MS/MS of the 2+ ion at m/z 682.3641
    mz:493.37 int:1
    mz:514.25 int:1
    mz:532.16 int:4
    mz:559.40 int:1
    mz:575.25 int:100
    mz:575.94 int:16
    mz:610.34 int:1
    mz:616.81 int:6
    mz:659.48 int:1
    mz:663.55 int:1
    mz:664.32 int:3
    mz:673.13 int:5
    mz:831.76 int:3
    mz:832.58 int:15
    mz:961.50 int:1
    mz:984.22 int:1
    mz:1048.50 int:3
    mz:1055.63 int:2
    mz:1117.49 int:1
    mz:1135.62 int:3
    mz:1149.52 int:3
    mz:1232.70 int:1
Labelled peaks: y4 at 493.37 | y7 +PEL at 832.58 | y9 +SE at 1048.50 | y10 +S at 1135.62 | y11^2 +P at 616.81 | b5 at 532.16
Match: MPSSEPELIQVK[Label:13C(6)]
Est. probability: 0.99
Chemical formula: C53[13C]6H100N14O20S
Mass error: -1.7 ppm
Bond coverage: 5 of 11
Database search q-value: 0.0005
From protein: Neutral amino acid transporter B(0) (Slc1a5, P51912)
Protein positions: 503-514
Protein's organism: Mus musculus

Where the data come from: The biological material was derived from Mus musculus. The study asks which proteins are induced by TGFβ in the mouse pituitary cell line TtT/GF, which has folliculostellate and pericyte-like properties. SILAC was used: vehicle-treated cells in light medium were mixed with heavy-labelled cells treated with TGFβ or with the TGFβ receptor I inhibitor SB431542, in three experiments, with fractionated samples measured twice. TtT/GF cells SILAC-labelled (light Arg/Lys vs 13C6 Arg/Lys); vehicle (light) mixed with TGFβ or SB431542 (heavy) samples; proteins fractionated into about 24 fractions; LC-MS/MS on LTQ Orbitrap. Conditions of this sample: strain: TtT/GF; material: cultured cells; silac mix: vehicle (light) and TGFβ (heavy); fraction: fraction 4. The digestion used trypsin. These spectra were measured on LTQ Orbitrap. MS2 resolution: low (0.5 m/z tolerance).